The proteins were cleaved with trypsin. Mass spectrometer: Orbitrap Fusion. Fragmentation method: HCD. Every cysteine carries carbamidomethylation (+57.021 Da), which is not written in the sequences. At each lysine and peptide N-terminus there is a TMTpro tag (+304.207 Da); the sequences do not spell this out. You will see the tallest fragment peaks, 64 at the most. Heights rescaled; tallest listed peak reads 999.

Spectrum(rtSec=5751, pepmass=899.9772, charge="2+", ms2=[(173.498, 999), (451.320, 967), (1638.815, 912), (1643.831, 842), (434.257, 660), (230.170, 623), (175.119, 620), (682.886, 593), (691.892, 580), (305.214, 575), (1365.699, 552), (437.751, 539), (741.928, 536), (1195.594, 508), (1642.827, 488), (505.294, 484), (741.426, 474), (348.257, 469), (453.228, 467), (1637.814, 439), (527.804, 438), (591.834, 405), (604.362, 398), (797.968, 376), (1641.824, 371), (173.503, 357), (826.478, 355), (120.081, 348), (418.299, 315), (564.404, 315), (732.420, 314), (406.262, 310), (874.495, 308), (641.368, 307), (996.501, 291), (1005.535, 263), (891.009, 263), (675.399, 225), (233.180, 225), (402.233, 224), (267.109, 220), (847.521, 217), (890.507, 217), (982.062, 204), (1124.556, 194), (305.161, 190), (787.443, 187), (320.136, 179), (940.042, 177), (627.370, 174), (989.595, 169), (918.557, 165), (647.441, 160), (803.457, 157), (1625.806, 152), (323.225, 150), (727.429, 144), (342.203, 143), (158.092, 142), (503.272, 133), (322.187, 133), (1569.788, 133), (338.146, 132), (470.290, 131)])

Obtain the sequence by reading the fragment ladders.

In neutral form, the 2+ precursor at m/z 899.9772 has a mass of 1797.940 Da.

y series from the C-terminal end, starting value H2O + H+ (19.018):
y1 175.119: +156.101 = R
y2 322.187: +147.068 = F
y3 453.228: +131.041 = M
y? 996.501: +543.273 = a stretch of undetermined residues
y? 1124.556: +128.055 = Q
y? 1195.594: +71.038 = A
y? 1365.699: +170.105 = a mass that would fit A + V, or G + L/I
Delta mass, final y ion to intact peptide (MH+): 433.25 = E with the terminal +304.21

b series read N-terminus first; origin at a proton (1.007):
b1 434.257: +433.250 = E with the terminal +304.21
b2 505.294: +71.037 = A
b3 604.362: +99.068 = V
b4 675.399: +71.037 = A
b5 803.457: +128.058 = Q
b6 874.495: +71.038 = A
b7 1005.535: +131.040 = M

Across the two ladders, b 1005.535 to the complement of y 453.228: 341.19 = a stretch of undetermined residues

That gives EAVAQAM{341.19}MFR; these steps do not settle the rest.

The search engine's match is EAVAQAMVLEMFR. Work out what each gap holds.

- VLE: calculated 341.195, observed 341.19
The peptide's calculated mass is 1797.944 Da.

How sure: 99%
What each peak is:
175.12: y1
322.19: y2
453.23: y3
996.50: y8
1124.56: y9
1195.59: y10
1365.70: y12
434.26: b1
505.29: b2
604.36: b3
675.40: b4
803.46: b5
874.50: b6
1005.54: b7
158.09: y1-NH3
305.16: y2-NH3
406.26: a1
342.20: int(VLE)
120.08: immonium F
305.21: cleaved tag